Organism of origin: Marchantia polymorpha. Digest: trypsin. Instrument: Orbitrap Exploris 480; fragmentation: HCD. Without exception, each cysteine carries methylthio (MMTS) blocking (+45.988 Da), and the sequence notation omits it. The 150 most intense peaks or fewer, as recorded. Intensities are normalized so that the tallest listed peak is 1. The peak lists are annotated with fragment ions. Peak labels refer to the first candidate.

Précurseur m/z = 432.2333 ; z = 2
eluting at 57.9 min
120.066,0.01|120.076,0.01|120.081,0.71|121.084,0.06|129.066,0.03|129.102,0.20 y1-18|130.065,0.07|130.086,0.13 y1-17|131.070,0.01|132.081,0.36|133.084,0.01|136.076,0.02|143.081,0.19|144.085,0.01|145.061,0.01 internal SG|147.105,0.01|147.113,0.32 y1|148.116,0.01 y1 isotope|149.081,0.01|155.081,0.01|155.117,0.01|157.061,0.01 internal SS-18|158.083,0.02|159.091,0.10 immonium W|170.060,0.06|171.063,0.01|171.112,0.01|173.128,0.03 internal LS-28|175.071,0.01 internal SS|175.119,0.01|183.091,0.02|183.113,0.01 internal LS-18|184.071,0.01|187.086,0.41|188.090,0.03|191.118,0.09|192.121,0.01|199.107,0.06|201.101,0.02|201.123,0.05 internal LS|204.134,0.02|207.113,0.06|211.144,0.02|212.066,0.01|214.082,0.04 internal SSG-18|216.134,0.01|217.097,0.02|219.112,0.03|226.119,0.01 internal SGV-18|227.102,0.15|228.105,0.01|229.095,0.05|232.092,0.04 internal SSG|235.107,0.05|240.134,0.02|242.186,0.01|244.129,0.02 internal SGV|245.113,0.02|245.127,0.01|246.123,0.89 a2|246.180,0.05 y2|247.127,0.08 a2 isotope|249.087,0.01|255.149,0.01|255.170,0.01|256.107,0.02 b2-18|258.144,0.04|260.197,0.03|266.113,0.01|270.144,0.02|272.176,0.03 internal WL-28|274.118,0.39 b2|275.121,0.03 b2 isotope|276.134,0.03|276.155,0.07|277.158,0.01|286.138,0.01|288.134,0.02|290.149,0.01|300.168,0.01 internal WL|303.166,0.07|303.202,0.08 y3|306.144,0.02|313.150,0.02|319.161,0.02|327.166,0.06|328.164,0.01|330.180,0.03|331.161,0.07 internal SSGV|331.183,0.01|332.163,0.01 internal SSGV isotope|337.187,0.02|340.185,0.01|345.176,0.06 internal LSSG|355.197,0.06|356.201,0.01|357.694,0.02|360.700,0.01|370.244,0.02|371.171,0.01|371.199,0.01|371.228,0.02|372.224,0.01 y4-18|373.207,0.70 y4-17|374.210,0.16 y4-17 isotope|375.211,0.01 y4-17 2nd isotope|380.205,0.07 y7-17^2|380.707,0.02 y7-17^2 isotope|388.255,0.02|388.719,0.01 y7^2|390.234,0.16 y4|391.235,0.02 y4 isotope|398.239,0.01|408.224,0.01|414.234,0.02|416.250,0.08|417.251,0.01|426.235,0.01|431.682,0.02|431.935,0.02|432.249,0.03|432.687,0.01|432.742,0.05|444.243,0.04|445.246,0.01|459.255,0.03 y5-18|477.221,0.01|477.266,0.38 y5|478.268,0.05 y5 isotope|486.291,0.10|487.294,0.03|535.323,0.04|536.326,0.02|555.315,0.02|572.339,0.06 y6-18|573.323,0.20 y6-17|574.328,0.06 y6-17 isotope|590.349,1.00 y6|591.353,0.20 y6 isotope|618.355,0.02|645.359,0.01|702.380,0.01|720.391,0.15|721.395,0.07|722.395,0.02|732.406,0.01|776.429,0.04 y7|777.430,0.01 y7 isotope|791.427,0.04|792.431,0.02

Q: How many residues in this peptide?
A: Its length is 8 residues.

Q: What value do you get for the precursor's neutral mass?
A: The neutral mass is 862.452 Da, from (m/z − 1.00728) × 2.

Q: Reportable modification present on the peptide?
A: No modification to report.

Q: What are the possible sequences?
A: SWLSSGVK
Certainty: 99%
Close rivals: none in contention

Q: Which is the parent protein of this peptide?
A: Smr domain-containing protein (Mp_1g08510, A0AAF6AMY9), residues 750 to 757; number of other genes with the same peptide: 1.

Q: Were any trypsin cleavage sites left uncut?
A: No.

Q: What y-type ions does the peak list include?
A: y1, y2, y3, y4, y5, y6 and y7.

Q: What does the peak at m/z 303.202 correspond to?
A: What appears at m/z 303.202 is y3, namely the last 3 residues (GVK), charge 1+.